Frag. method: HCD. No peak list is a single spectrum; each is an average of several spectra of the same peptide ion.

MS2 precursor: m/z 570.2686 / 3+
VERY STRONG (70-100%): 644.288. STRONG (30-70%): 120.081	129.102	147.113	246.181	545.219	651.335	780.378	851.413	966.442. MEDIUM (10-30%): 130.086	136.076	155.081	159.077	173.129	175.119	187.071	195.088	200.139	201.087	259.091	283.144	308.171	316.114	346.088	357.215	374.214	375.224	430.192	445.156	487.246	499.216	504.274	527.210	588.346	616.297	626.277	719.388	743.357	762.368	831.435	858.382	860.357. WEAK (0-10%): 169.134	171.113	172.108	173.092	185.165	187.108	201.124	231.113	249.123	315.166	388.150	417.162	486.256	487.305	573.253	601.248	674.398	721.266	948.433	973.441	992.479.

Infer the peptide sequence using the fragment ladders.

The precursor, m/z 570.2686 with charge state 3+, has neutral mass 1707.784 Da.

y ions read from the C-terminal end; the starting point is water plus a proton (19.018):
y1 147.113: +128.095 = K
y2 246.181: +99.068 = V
y3 375.224: +129.043 = E
y5 651.335: +276.111 = a gap consistent with E + F
y6 780.378: +129.043 = E
y7 851.413: +71.035 = A
y8 966.442: +115.029 = D
From the end of the y ladder to the whole peptide (MH+): 742.35 = residues left unassigned

Starting from a proton (1.007), the b series reads from the N-terminus:
b2 200.139: +199.132 = a gap consistent with A + K
b3 315.166: +115.027 = D
b4 430.192: +115.026 = D
b5 545.219: +115.027 = D
b6 644.288: +99.069 = V
b7 743.357: +99.069 = V
b8 858.382: +115.025 = D

Sequence with mass gaps: {199.132}DDDVVDAE{276.111}EVK.

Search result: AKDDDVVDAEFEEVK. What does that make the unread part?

199.132 = AK (calculated 199.132)
276.111 = FE (calculated 276.111)
The whole peptide comes to 1707.784 Da, against 1707.784 measured.

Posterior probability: 0.99
Fragment ions:
  147.113 y1+
  246.181 y2+
  375.224 y3+
  651.335 y5+
  780.378 y6+
  851.413 y7+
  966.442 y8+
  200.139 b2+
  315.166 b3+
  430.192 b4+
  545.219 b5+
  644.288 b6+
  743.357 b7+
  858.382 b8+
  129.102 y1-H2O+
  130.086 y1-NH3+
  357.215 y3-H2O+
  486.256 y4-H2O+
  762.368 y6-H2O+
  948.433 y8-H2O+
  527.210 b5-H2O+
  626.277 b6-H2O+
  616.297 a6+
  159.077 int(DA-CO)
  173.092 int(AE-CO)
  187.071 int(DA)
  201.087 int(AE)
  259.091 int(EE)
  316.114 int(DAE)
  346.088 int(DDD)
  445.156 int(DDDV)
  120.081 imm(F)